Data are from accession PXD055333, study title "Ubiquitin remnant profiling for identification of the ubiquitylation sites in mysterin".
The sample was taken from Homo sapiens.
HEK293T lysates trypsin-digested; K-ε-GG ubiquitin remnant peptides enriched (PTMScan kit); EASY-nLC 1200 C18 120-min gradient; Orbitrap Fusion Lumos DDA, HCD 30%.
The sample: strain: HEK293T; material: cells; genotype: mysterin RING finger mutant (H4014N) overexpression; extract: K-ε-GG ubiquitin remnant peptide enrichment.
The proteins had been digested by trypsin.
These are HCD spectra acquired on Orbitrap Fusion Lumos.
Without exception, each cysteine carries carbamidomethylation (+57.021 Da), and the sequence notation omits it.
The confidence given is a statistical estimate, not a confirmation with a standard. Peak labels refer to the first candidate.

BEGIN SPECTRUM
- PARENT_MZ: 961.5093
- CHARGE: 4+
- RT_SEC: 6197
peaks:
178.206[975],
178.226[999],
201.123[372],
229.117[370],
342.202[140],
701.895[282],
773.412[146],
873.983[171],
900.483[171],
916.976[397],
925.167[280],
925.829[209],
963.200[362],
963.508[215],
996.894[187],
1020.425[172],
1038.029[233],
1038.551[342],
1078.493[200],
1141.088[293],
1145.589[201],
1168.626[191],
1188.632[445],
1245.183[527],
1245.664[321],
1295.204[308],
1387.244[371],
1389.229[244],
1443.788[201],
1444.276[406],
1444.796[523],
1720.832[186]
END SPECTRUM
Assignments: 701.895: y13^2, 916.976: y17^2, 1188.632: y21^2, 1245.183: y22^2, 1387.244: y25^2, 925.167: y25^3, 1443.788: y26^2, 229.117: b2, 342.202: b3, 201.123: a2
Top hit: EVLTGNDEVIGQVLSTLK(gg)SEDVPYTAALTAVRPSR (0.90)
Mods: a diglycine remnant of ubiquitin on K18
Calculated monoisotopic mass: 3842.0062 Da
Mass error: +0.5 ppm
Intensity explained: 32%
Bonds covered: 8 of 34
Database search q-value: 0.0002
Protein's organism: Homo sapiens
Precursor neutral mass: 3842.008 Da